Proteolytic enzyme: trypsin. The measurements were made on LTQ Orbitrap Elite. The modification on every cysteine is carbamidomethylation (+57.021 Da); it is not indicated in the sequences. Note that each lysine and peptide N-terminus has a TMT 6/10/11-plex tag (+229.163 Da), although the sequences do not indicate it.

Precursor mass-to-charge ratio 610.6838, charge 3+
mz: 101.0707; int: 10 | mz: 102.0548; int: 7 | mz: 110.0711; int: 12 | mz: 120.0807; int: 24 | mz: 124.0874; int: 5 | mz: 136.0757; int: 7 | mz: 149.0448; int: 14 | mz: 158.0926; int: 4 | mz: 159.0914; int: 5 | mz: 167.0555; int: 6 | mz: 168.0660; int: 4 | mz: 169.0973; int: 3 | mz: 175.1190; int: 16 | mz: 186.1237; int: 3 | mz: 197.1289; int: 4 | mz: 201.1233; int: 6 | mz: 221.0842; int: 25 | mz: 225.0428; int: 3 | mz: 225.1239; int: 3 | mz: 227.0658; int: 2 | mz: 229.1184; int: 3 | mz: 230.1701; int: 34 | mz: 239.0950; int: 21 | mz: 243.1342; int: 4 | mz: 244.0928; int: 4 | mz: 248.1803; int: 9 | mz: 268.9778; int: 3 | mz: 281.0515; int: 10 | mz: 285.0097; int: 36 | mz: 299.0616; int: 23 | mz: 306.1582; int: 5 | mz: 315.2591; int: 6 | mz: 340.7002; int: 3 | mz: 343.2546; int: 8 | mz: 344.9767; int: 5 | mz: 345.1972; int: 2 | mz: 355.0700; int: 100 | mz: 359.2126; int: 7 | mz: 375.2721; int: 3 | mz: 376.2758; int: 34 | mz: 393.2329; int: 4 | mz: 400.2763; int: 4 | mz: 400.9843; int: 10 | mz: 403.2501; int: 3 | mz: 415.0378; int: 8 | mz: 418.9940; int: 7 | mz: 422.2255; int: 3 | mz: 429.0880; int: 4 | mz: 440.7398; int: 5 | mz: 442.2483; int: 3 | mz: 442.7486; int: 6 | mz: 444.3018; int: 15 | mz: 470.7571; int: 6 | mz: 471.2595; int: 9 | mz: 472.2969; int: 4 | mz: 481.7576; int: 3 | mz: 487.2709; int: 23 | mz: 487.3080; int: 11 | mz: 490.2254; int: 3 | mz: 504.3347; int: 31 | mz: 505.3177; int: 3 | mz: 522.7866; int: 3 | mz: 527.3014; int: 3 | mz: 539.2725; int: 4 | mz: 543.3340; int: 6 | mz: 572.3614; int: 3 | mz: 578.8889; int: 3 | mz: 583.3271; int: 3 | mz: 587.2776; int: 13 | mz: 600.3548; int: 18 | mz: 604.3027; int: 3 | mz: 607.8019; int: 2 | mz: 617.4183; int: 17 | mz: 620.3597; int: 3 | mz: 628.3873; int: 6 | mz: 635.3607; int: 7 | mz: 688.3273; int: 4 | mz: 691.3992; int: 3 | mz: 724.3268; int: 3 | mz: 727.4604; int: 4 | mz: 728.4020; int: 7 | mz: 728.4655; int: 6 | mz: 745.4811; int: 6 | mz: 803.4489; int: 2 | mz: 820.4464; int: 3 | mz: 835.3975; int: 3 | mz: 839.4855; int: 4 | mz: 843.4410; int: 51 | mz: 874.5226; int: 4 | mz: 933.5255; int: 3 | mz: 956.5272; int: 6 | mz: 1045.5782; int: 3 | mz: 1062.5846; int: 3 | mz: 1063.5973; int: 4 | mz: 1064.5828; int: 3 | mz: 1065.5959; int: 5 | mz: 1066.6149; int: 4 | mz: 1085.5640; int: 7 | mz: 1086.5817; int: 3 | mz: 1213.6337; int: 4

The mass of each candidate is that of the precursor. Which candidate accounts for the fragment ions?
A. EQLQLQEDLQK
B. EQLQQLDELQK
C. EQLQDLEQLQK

C.

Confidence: secure
Labelled peaks:
843.4410	b5+
230.1701	tag ion
376.2758	y1+
504.3347	y2+
487.2709	b2+
600.3548	b3+
617.4183	y3+
487.3080	y2-NH3+
101.0707	imm. Q
1085.5640	b7+
359.2126	b1+
102.0548	imm. E
956.5272	b6+
745.4811	y4+
1213.6337	b8+
874.5226	y5+
572.3614	a3+
583.3271	b3-NH3+